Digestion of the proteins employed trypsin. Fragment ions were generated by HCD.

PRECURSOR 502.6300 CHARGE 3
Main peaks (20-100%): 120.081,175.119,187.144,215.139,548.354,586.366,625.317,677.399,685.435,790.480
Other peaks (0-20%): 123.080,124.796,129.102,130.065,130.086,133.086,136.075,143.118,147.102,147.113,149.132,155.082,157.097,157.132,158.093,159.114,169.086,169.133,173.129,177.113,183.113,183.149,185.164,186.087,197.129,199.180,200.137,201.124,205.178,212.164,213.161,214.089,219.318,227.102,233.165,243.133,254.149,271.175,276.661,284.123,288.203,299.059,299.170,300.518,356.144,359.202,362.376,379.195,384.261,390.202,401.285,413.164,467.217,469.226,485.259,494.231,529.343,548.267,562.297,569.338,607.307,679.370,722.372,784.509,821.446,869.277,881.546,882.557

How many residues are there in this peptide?
A total of 14 residues.

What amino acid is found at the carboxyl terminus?
R, that is, arginine.

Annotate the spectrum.
- 175.119: y1 +R
- 288.203: y2 +L
- 401.285: y3 +L
- 529.343: y4 +Q
- 586.366: y5 +G
- 685.435: y6 +V
- 784.509: y7 +V
- 157.097: b2 +VG
- 254.149: b3 +P
- 625.317: b6 +EEL
- 722.372: b7 +P
- 821.446: b8 +V
- 158.093: y1-NH3
- 271.175: y2-NH3
- 384.261: y3-NH3
- 569.338: y5-NH3
- 607.307: b6-H2O
- 129.102: a2
- 284.123: int. GPE
- 299.170: int. GQL
- 356.144: int. PEE
- 413.164: int. GPEE
- 469.226: int. PEEL

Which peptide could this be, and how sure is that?
VGPEELPVVGQLLR
P(correct): 90%

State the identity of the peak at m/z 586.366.
The peak at m/z 586.366 is y5: the last 5 residues (GQLLR), charge 1+.

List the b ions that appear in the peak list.
b2, b3, b6, b7 and b8.

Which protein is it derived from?
Testis-expressed protein 10 (TEX10, Q9NXF1), residues 852 to 865.